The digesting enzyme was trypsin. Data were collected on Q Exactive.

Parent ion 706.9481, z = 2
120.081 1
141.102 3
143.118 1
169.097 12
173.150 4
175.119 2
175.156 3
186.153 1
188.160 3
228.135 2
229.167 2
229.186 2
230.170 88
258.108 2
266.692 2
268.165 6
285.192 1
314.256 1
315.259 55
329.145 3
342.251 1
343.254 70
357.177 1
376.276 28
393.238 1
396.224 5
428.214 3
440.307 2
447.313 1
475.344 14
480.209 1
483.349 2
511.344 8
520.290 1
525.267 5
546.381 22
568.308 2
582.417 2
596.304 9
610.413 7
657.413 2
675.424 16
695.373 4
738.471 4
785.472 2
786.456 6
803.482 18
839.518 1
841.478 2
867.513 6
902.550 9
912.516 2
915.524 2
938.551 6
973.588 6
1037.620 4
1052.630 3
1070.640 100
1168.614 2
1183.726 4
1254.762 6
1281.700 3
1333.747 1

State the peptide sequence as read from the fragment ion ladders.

Taking the precursor at m/z 706.9481 with its charge of 2+, we get a neutral mass of 1411.882 Da.

We read the y series from the C-terminus, starting from water plus a proton (19.018):
y1 376.276: +357.258 = K(+229.16)
y2 475.344: +99.068 = V
y3 546.381: +71.037 = A
y4 675.424: +129.043 = E
y5 803.482: +128.058 = Q
y6 902.550: +99.068 = V
y7 973.588: +71.038 = A
y8 1070.640: +97.052 = P
Subtracting the last y ion from MH+: 342.25 = L/I with the terminal +229.16

b-ion ladder, read starting at the N-terminus, from a single proton (1.007):
b1 343.254: +342.247 = L/I with the terminal +229.16
b2 440.307: +97.053 = P
b3 511.344: +71.037 = A
b4 610.413: +99.069 = V
b5 738.471: +128.058 = Q
b6 867.513: +129.042 = E
b7 938.551: +71.038 = A
b8 1037.620: +99.069 = V
From the last b ion up to MH+ less water: 357.26 = K(+229.16)

The matched peptide is (+229.16)-IPAVQEAVK(+229.16), calculated mass 1411.880 Da. The ladders do not distinguish L from I.

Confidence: almost certain, 99%
Annotated peaks: 141.10 [internal-PA-CO] | 169.10 [internal-PA] | 228.14 [internal-VQ] | 230.17 [cleaved tag] | 258.11 [internal-QE] | 268.17 [internal-PAV] | 315.26 [a1] | 329.15 [internal-QEA] | 343.25 [b1] | 357.18 [internal-VQE] | 376.28 [y1] | 393.24 [y5-H2O++] | 396.22 [internal-PAVQ] | 428.21 [internal-AVQE] | 440.31 [b2] | 475.34 [y2] | 483.35 [a3] | 511.34 [b3] | 525.27 [internal-PAVQE] | 546.38 [y3] | 582.42 [a4] | 596.30 [internal-PAVQEA] | 610.41 [b4] | 657.41 [y4-H2O] | 675.42 [y4] | 738.47 [b5] | 785.47 [y5-H2O] | 786.46 [y5-NH3] | 803.48 [y5] | 839.52 [a6] | 867.51 [b6] | 902.55 [y6] | 938.55 [b7] | 973.59 [y7] | 1037.62 [b8] | 1052.63 [y8-H2O] | 1070.64 [y8]